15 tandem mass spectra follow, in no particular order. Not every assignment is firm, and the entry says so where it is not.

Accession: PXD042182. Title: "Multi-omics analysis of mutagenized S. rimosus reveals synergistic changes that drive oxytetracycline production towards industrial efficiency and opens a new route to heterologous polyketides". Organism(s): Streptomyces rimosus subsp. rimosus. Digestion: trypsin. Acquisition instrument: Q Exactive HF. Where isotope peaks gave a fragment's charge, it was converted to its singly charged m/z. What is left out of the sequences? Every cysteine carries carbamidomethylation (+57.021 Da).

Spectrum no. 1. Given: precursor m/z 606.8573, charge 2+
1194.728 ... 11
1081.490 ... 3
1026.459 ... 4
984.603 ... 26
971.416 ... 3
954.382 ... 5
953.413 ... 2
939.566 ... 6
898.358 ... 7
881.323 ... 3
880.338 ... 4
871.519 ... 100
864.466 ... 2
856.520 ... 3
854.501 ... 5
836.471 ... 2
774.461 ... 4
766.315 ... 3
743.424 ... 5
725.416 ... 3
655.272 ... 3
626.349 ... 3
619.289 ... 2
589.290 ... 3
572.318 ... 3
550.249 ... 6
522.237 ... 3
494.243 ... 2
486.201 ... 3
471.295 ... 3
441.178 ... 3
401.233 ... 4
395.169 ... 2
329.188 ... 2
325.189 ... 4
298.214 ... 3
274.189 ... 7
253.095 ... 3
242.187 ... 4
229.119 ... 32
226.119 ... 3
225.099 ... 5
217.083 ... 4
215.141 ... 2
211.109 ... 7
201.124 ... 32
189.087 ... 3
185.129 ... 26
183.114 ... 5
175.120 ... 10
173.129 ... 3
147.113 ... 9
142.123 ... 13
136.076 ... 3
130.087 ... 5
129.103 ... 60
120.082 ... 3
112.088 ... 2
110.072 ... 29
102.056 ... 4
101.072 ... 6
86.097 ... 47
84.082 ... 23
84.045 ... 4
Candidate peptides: {"EVLPFRPQVK": "99%"}
Bonds covered: 5 of 9
Protein: phospholipase C (plcN1, A0ABY3YUT3)
Fragment assignments: y1 (147.113); y4 (471.295); y6 (774.461); y7 (871.519); y8 (984.603); b2 (229.119); y1-H2O (129.103); y1-NH3 (130.087); b2-H2O (211.109); a1 (102.056); a2 (201.124); int PQ (226.119); int PQV (325.189); int PFR (401.233); int PFRPQV (725.416); imm. E-H2O (84.045); imm. K-NH3 (84.082); imm. L/I (86.097); imm. Q (101.072); imm. R-NH3 (112.088); imm. F (120.082)

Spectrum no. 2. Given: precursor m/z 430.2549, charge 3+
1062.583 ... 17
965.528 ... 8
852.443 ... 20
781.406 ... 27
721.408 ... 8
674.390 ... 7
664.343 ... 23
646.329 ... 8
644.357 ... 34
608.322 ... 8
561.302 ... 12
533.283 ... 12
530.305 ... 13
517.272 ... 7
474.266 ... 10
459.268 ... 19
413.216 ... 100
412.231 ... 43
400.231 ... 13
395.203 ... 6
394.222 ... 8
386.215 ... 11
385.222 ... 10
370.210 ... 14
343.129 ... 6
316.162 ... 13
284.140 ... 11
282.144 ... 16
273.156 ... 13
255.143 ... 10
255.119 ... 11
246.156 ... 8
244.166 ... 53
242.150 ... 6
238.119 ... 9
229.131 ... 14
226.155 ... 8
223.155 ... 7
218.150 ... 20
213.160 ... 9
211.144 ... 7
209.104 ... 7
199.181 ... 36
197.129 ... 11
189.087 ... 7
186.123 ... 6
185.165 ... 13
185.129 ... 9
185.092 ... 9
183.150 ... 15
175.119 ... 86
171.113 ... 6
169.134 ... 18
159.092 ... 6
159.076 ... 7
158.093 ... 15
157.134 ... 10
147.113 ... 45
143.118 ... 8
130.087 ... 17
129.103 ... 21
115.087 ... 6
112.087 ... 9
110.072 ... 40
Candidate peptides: {"LIPLAHNAGAVGR": "99%"}
Bonds covered: 7 of 12
Protein: N-acetylglucosaminyl-diphospho-decaprenol L-rhamnosyltransferase (wbbL2, A0ABY3YWM8)
Fragment assignments: y1 (175.119); y5 (459.268); y6 (530.305); y8 (781.406); y9 (852.443); y10 (965.528); y11 (1062.583); y1-NH3 (158.093); y4-NH3 (385.222); a2 (199.181); int PLAHN (533.283); imm. H (110.072); imm. R-NH3 (112.087)

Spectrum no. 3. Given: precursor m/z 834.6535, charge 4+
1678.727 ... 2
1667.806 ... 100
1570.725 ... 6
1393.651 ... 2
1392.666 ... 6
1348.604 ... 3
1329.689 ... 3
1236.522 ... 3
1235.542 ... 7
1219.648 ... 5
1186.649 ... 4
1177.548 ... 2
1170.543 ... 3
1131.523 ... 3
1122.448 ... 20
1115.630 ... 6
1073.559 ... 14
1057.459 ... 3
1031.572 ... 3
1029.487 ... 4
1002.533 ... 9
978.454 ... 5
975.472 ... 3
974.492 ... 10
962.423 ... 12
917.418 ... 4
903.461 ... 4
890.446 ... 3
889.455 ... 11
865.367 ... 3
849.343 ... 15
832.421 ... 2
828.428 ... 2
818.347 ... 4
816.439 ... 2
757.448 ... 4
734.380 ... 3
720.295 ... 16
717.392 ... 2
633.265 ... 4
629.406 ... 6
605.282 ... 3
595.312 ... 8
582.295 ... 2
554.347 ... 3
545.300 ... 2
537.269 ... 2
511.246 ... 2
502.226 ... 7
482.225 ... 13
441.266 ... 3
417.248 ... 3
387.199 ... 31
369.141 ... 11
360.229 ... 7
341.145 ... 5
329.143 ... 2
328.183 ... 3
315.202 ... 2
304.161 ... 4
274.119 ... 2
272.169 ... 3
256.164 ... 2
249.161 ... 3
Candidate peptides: {"VIFLGVQIDDASANDVMAQLLCLESMDPDR": "90%"}
Bonds covered: 14 of 29
Protein: ATP-dependent Clp protease proteolytic subunit (clpP2, A0ABY3Z684)
Fragment assignments: y3 (387.199); y4 (502.226); y5 (633.265); y6 (720.295); y7 (849.343); y8 (962.423); y9 (1122.448); y10 (1235.542); y11 (1348.604); y14 (1678.727); b3 (360.229); b6 (629.406); b7 (757.448); b13 (1329.689); int NDV (329.143); int FLGV (417.248)

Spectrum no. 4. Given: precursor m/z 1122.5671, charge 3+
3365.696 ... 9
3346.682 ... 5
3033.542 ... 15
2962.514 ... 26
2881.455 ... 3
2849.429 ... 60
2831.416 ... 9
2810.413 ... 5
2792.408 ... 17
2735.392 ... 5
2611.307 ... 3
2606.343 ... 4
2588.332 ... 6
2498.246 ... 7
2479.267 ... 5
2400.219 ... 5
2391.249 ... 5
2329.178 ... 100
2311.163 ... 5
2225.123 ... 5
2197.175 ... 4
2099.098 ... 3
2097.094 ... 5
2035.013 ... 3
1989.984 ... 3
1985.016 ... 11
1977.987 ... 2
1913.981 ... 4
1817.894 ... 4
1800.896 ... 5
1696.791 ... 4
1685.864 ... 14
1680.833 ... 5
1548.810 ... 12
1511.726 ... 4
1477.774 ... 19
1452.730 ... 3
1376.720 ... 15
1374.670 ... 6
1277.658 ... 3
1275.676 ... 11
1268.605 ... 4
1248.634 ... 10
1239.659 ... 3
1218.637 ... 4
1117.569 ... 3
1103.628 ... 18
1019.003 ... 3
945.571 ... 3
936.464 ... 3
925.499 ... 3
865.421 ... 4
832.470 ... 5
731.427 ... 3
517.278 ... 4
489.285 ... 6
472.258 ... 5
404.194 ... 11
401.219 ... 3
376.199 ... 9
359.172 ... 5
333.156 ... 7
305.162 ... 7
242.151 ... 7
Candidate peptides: {"AGGFALGGEQSGHVIALDHATTGDGTLTGLMLAAR": "99%"}
Bonds covered: 20 of 34
Protein: Phosphoglucosamine mutase (glmM, A0ABY3Z3M7)
Fragment assignments: y7 (731.427); y8 (832.470); y11 (1103.628); y13 (1275.676); y14 (1376.720); y15 (1477.774); y16 (1548.810); y17 (1685.864); y18 (1800.896); y19 (1913.981); y20 (1985.016); y22 (2197.175); y24 (2391.249); y26 (2606.343); y27 (2735.392); y28 (2792.408); y29 (2849.429); y30 (2962.514); y31 (3033.542); b4 (333.156); b5 (404.194); b6 (517.278); b14 (1268.605); b16 (1452.730); b18 (1680.833); b19 (1817.894); b21 (1989.984); y26-H2O (2588.332); y29-H2O (2831.416); b20-NH3++ (936.464); a4 (305.162); a5 (376.199); a6 (489.285); parent (3365.696); int ALG (242.151)

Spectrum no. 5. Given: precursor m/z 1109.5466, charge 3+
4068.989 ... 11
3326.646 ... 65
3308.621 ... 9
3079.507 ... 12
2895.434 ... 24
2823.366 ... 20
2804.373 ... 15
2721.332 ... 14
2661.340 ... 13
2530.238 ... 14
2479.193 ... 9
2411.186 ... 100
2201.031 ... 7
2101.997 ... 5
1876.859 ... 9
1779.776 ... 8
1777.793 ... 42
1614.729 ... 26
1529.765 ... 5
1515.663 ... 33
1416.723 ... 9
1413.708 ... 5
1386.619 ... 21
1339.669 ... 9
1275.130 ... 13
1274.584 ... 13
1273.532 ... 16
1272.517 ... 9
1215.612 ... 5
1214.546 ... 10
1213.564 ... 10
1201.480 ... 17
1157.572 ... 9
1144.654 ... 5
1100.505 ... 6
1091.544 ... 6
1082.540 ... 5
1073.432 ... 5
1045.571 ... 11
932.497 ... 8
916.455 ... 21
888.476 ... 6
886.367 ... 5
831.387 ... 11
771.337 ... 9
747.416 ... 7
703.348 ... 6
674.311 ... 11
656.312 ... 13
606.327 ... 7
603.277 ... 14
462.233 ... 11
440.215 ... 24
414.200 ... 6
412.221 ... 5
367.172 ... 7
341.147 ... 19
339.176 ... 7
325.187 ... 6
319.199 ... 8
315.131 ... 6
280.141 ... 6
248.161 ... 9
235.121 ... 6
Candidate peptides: {"SSASVAYLHPHMEAGDRPNLTLMLETWATK": "90%"}
Bonds covered: 8 of 29
Protein: Choline oxidase (codA, A0ABY3YZV9)
Fragment assignments: y2 (248.161); y3 (319.199); y5 (606.327); y20++ (1157.572); y21 (2411.186); y23 (2661.340); y25 (2895.434); b9 (916.455); b23 (2479.193); b25 (2721.332); b28 (3079.507); y22-H2O (2530.238); b4-H2O (315.131); b5-H2O (414.200); b26-H2O (2804.373); parent (3326.646); int PNL (325.187)

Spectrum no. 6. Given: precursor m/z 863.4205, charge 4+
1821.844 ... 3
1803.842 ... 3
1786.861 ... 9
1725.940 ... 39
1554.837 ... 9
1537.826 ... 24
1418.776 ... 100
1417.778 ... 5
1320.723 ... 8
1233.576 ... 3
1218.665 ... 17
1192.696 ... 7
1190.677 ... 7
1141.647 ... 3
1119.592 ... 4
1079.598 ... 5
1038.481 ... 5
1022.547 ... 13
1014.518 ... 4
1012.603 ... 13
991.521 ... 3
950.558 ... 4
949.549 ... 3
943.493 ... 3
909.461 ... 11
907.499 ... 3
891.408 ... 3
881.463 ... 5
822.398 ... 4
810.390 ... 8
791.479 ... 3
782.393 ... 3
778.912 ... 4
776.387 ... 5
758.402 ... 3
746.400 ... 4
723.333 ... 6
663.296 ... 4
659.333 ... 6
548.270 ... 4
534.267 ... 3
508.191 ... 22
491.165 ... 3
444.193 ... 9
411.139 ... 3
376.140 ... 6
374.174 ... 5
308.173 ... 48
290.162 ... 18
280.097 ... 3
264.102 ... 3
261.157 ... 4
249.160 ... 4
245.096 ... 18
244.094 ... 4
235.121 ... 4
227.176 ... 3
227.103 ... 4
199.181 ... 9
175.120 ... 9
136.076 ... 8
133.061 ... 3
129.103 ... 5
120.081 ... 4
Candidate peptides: {"TPGHPEYGHTVGVETTTGPLGQGVANAVGM(ox)AMAAR": "30%", "TPGHPEYGHTVGVETTTGPLGQGVANAVGMAM(ox)AAR": "25%"}
The fragments leave the site open.
Fragment assignments for the leading candidate: y1 (175.120); y7 (723.333); y8 (822.398); b12 (1233.576); b18 (1821.844); y7-CH4SO (659.333); y8-CH4SO (758.402); y11-CH4SO (1014.518); b18-H2O (1803.842); imm. Y (136.076)

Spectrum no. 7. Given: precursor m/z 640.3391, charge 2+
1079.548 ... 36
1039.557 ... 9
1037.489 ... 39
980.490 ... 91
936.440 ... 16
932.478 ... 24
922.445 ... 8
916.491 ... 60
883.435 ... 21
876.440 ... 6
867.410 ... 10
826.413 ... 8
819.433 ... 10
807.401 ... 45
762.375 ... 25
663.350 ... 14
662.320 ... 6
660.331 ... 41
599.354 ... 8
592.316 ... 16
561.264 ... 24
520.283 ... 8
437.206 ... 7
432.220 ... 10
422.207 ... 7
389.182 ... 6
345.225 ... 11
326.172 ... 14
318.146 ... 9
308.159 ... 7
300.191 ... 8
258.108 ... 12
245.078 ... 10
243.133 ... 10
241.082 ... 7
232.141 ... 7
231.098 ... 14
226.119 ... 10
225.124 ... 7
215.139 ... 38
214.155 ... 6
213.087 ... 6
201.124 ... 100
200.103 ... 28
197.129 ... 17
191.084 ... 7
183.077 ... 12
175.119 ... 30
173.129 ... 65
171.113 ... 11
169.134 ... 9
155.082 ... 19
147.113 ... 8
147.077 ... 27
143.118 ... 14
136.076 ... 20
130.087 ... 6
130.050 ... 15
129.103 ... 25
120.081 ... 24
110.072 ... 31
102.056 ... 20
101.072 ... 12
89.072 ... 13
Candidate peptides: {"TVVPGYAGLGM(ox)AK": "99%"}
Bonds covered: 8 of 12
Protein: Enoyl-[acyl-carrier-protein] reductase (NADPH) FabL (fabL1, A0ABY3YTR7)
Fragment assignments: y1 (147.113); y4 (422.207); y6 (592.316); y7 (663.350); y8 (826.413); y9 (883.435); y10 (980.490); y11 (1079.548); b2 (201.124); b3 (300.191); y1-H2O (129.103); y1-NH3 (130.087); y7-CH4SO (599.354); y9-CH4SO (819.433); y10-CH4SO (916.491); a2 (173.129); int PGY (318.146); int PGYA (389.182); imm. Y (136.076)

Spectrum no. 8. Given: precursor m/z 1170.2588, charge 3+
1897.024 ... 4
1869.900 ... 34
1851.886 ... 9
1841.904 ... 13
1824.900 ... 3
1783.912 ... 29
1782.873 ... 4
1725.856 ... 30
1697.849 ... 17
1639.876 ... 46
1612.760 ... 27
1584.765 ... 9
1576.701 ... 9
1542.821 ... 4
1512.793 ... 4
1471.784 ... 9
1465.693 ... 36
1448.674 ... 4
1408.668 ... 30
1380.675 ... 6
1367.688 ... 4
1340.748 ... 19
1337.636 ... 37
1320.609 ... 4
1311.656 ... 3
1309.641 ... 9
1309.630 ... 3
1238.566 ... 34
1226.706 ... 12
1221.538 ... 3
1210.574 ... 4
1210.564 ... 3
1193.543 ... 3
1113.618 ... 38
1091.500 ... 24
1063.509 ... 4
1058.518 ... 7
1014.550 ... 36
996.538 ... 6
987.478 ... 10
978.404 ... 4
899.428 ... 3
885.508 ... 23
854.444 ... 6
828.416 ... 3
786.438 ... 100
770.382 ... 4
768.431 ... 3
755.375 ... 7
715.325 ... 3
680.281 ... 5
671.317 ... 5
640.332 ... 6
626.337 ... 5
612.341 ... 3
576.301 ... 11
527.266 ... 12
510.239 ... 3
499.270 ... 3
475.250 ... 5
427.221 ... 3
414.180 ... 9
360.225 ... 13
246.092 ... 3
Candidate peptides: {"NMYDRPSNLFVAGFIGSPAMNLVEVPITDGGVK": "99%"}
Bonds covered: 23 of 32
Protein: Trehalose import ATP-binding protein SugC (sugC, A0ABY3Z1V3)
Fragment assignments: y4 (360.225); y5 (475.250); y6 (576.301); y8 (786.438); y9 (885.508); y10 (1014.550); y11 (1113.618); y12 (1226.706); y13 (1340.748); y14 (1471.784); y15 (1542.821); y16 (1639.876); y19 (1897.024); b2 (246.092); b5 (680.281); b8 (978.404); b9 (1091.500); b10 (1238.566); b11 (1337.636); b12 (1408.668); b13 (1465.693); b14 (1612.760); b15 (1725.856); b16 (1782.873); b17 (1869.900); y8-H2O (768.431); y10-H2O (996.538); y10-NH3++ (499.270); b10-NH3 (1221.538); b11-NH3 (1320.609); b13-NH3 (1448.674); b17-H2O (1851.886); a9 (1063.509); a10 (1210.574); a11 (1309.641); a12 (1380.675); a14 (1584.765); a15 (1697.849); a17 (1841.904); int PAMN (414.180); int PITD (427.221); int PAMNL (527.266); int PAMNLV (626.337)

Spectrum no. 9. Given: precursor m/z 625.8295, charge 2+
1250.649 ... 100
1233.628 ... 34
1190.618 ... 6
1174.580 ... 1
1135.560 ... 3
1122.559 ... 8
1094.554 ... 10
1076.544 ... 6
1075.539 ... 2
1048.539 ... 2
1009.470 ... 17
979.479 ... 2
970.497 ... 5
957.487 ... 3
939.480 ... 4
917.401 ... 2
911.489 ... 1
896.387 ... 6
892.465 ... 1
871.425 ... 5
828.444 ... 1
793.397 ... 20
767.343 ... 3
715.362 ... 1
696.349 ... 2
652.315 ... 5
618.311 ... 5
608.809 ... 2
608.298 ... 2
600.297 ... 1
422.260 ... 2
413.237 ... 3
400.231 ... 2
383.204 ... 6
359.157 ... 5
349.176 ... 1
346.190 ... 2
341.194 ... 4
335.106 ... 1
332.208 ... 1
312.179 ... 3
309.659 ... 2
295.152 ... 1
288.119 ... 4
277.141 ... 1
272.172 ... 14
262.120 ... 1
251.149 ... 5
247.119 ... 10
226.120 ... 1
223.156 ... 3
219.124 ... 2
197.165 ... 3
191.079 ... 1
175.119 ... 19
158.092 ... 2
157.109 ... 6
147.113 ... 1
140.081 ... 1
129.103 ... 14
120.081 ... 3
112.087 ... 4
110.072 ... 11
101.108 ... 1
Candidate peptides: {"KLLEDNHEPR": "99%"}
Bonds covered: 7 of 9
Protein: Ski2-like helicase (SRIMR7_04570, A0ABY3YTS5)
Fragment assignments: y1 (175.119); y2 (272.172); y5 (652.315); y6 (767.343); y7 (896.387); y8 (1009.470); y9 (1122.559); b8 (979.479); b9 (1076.544); y1-H2O (157.109); y1-NH3 (158.092); y3-H2O (383.204); a1 (101.108); a9 (1048.539); parent (1250.649); imm. H (110.072); imm. R-NH3 (112.087)

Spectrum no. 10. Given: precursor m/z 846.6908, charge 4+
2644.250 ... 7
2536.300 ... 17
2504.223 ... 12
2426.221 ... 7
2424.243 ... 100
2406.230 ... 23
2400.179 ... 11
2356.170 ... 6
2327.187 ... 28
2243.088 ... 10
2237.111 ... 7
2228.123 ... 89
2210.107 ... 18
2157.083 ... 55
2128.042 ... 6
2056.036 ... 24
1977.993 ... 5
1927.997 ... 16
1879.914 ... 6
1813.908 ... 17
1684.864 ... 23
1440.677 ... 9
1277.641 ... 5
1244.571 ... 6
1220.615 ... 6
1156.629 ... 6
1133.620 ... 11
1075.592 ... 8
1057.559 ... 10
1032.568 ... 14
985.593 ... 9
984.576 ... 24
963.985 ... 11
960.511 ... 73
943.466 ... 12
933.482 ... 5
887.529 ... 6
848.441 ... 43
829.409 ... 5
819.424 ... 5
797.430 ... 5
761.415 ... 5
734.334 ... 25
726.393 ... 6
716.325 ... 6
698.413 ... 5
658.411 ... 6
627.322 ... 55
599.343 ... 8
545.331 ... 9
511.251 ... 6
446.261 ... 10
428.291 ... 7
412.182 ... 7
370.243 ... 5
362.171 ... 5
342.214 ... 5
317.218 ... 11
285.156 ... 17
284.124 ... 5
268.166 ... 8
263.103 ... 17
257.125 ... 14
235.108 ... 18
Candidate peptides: {"DFVDKEILPVATELEHRDEYPTQIVEGLK": "99%"}
Bonds covered: 17 of 28
Protein: Acyl-CoA dehydrogenase (mmgC6, A0ABY3YV87)
Fragment assignments: y3 (317.218); y4 (446.261); y5 (545.331); y6 (658.411); y8 (887.529); y9 (984.576); y14 (1684.864); y15 (1813.908); y17 (2056.036); y18 (2157.083); y19 (2228.123); y20 (2327.187); y21 (2424.243); b2 (263.103); b3 (362.171); b6 (734.334); b8 (960.511); b9 (1057.559); b10 (1156.629); b19 (2237.111); b20 (2400.179); y19-H2O (2210.107); y21-H2O (2406.230); b6-H2O (716.325); b7-H2O (829.409); a2 (235.108); int PVA (268.166)

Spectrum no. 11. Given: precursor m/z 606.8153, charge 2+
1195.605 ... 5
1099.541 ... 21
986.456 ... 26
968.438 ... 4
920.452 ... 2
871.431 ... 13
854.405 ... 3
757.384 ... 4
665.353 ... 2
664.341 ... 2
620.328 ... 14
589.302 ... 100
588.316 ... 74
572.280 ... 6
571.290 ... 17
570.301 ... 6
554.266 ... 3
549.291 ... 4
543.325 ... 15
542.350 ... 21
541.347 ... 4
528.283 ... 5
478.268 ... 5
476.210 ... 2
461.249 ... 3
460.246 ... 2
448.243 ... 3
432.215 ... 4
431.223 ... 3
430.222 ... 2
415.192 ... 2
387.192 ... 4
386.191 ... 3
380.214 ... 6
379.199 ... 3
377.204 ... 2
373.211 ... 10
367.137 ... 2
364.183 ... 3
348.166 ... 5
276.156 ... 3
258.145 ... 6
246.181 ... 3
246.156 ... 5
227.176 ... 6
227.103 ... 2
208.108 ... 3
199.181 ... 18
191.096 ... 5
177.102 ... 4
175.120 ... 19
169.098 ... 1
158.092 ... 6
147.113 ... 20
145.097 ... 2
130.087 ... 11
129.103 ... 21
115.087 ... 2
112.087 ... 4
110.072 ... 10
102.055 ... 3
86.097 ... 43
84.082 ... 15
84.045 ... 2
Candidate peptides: {"ILDNHATATEK": "99%"}
Bonds covered: 10 of 10
Protein: Apolipoprotein N-acyltransferase (lnt1, A0ABY3YTD8)
Fragment assignments: y1 (147.113); y2 (276.156); y3 (377.204); y4 (448.243); y5 (549.291); y6 (620.328); y7 (757.384); y7++ (379.199); y8 (871.431); y9 (986.456); y10 (1099.541); b2 (227.176); b6 (664.341); y1-H2O (129.103); y1-NH3 (130.087); y2-H2O (258.145); y8-NH3 (854.405); y9-H2O (968.438); b9-NH3 (920.452); a2 (199.181); int DNH (367.137); imm. E-H2O (84.045); imm. K-NH3 (84.082); imm. L/I (86.097); imm. E (102.055); imm. H (110.072)

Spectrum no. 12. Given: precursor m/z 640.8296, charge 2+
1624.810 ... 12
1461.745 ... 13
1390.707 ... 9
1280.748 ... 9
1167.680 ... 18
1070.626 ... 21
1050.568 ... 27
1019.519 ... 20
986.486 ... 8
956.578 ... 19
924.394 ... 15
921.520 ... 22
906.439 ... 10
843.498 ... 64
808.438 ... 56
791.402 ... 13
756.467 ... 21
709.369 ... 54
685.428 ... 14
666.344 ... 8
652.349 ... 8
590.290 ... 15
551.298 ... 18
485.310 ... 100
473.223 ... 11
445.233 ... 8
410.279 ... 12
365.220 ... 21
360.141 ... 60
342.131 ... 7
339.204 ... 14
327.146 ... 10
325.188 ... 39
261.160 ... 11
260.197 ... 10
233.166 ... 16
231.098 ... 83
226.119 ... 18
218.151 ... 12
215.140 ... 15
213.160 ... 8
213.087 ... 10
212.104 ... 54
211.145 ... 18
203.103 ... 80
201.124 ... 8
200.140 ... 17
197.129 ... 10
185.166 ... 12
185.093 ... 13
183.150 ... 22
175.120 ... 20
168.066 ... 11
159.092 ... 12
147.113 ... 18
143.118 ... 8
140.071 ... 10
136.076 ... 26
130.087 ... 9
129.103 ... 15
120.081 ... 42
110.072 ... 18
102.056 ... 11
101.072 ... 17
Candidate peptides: {"TEEIVGTWFAK": "99%"}
Bonds covered: 9 of 10
Protein: General stress protein 69 (yhdN5, A0ABY3Z0L2)
Fragment assignments: y1 (147.113); y2 (218.151); y3 (365.220); y4 (551.298); y5 (652.349); y6 (709.369); y7 (808.438); y8 (921.520); y9 (1050.568); b2 (231.098); b3 (360.141); b4 (473.223); y1-H2O (129.103); y1-NH3 (130.087); y2-H2O (200.140); y2-NH3 (201.124); b2-H2O (213.087); b3-H2O (342.131); a2 (203.103); a4 (445.233); int IV-CO (185.166); int IV (213.160); imm. E (102.056); imm. F (120.081); imm. W (159.092)

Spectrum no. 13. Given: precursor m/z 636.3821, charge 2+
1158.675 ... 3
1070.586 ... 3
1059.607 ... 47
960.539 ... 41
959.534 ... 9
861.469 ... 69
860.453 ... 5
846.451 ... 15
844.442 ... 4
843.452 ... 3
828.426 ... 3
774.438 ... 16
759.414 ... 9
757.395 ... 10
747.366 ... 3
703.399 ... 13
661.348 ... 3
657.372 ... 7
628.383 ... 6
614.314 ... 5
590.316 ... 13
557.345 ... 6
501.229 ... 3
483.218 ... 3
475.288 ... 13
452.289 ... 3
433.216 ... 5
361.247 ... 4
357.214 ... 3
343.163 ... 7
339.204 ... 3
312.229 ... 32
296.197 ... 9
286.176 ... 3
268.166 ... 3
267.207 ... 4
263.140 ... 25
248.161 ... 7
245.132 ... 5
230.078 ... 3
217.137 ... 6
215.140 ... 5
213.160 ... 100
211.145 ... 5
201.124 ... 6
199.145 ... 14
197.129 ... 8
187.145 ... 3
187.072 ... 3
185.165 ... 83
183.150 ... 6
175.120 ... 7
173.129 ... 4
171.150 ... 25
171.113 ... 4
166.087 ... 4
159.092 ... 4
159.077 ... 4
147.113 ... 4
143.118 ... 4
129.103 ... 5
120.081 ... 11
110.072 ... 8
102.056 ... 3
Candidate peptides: {"IVVVSAIDNLTK": "99%"}
Bonds covered: 11 of 11
Protein: N-acetyl-gamma-glutamyl-phosphate reductase (argC, A0ABY3ZA29)
Fragment assignments: y1 (147.113); y2 (248.161); y3 (361.247); y4 (475.288); y5 (590.316); y6 (703.399); y7 (774.438); y8 (861.469); y9 (960.539); y10 (1059.607); y11 (1158.675); b2 (213.160); b3 (312.229); y1-H2O (129.103); y8-H2O (843.452); y8-NH3 (844.442); a2 (185.165); int SA (159.077); int VV-CO (171.150); int LT-CO (187.145); int LT-H2O (197.129); int VV (199.145); int LT (215.140); int DN (230.078); int VVS-H2O (268.166); int VVS (286.176); int IDN (343.163); int VVSA (357.214)

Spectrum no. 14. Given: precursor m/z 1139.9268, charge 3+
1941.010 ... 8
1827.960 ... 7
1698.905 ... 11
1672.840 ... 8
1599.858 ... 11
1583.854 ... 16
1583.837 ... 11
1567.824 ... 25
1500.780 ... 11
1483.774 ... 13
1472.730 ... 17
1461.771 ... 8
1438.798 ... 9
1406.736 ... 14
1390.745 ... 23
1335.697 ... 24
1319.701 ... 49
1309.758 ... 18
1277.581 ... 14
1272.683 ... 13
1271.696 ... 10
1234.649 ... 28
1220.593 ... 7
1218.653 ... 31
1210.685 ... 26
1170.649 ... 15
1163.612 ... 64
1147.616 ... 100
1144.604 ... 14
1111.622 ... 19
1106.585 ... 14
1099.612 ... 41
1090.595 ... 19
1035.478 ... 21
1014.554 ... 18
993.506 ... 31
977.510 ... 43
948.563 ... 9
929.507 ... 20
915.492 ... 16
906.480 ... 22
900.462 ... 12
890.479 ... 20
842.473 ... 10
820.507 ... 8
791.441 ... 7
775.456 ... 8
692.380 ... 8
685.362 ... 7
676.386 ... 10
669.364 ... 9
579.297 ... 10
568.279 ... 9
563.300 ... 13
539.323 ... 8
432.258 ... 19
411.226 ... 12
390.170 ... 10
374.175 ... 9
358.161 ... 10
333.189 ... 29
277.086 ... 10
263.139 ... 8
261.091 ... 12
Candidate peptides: {"EM(ox)LPVVDKPAIQYVVEEAATAGLSDVLMVTGR": "98%"}
Bonds covered: 21 of 31
Protein: UTP--glucose-1-phosphate uridylyltransferase (gtaB, A0ABY3Z6V7)
Fragment assignments: y3 (333.189); y4 (432.258); y5 (563.300); y6 (676.386); y7 (775.456); y8 (890.479); y9 (977.510); y10 (1090.595); y11 (1147.616); y12 (1218.653); y13 (1319.701); y14 (1390.745); y15 (1461.771); b2 (277.086); b3 (390.170); b6 (685.362); b12++ (669.364); b13 (1500.780); b14 (1599.858); b15 (1698.905); b16 (1827.960); b5-H2O (568.279); int YV (263.139); int VEE (358.161); int PVVD (411.226); int PVVDK (539.323)

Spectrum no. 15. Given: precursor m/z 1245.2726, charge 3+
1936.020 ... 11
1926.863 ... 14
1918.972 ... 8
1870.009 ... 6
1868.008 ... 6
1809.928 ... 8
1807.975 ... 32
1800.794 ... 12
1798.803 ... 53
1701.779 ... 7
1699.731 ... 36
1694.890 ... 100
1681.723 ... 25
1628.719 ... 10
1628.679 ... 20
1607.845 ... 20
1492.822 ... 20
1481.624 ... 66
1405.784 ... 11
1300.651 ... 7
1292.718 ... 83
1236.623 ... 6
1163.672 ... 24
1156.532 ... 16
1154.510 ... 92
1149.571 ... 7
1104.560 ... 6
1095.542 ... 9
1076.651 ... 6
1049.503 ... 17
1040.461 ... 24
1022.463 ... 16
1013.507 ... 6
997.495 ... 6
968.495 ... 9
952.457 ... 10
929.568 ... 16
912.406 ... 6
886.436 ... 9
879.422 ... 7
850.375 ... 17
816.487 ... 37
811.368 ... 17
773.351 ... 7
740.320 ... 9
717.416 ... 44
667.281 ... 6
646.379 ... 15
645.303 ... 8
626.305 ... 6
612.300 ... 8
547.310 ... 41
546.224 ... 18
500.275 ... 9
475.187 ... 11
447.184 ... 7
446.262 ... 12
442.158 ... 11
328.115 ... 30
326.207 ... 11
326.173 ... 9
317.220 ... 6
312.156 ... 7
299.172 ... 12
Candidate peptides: {"SDATLHDATQNPDDFAVQISDSIESFIVAVTEVAK": "99%"}
Bonds covered: 24 of 34
Protein: DUF5063 domain-containing protein (SRIMR7_18115, A0ABY3Z1S4)
Fragment assignments: y3 (317.220); y4 (446.262); y5 (547.310); y6 (646.379); y7 (717.416); y8 (816.487); y9 (929.568); y10 (1076.651); y11 (1163.672); y12 (1292.718); y13 (1405.784); y14 (1492.822); y15 (1607.845); y16 (1694.890); y17 (1807.975); y18 (1936.020); b7 (740.320); b8 (811.368); b9 (912.406); b10 (1040.461); b11 (1154.510); b14 (1481.624); b15 (1628.679); b16 (1699.731); b16++ (850.375); b17 (1798.803); b18 (1926.863); y18-NH3 (1918.972); b10-H2O (1022.463); b16-H2O (1681.723); int AVQ (299.172); int PDD (328.115); int NPDD (442.158); int PDDF (475.187); int PDDFA (546.224)